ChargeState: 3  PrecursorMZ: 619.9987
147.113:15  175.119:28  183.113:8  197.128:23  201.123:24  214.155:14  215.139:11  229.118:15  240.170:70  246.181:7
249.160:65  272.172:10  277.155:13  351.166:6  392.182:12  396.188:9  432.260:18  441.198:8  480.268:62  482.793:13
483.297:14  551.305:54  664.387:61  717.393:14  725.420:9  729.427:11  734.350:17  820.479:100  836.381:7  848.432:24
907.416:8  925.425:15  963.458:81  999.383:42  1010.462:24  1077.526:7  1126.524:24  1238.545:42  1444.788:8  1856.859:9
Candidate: QIGDPDLDAIGVLAPAHR
Match confidence: very likely
Runners-up: none found
Formula: C81H132N24O26
Precursor mass error: -0.1 ppm
Intensity explained: 38%
Bonds covered: 7 of 17
Species: Mus musculus
Assigned peaks:
175.119: y1
480.268: y4
551.305: y5
664.387: y6
820.479: y8
1444.788: y14
925.425: b9
396.188: b4-H2O
836.381: b8-H2O
907.416: b9-H2O
1077.526: b11-H2O
214.155: a2
441.198: DPDL internal

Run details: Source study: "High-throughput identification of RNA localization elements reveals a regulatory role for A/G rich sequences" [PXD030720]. Organism of origin: Mus musculus. Conditions of this sample: material: RNA pull-down eluate from differentiated neuronal cell lysate; extract: desthiobiotinylated RNA affinity purification. The enzyme used for digestion was trypsin. Mass spectrometer used: Q Exactive HF. The peak lists were processed by MaxQuant, which moves fragments of known charge to their 1+ m/z.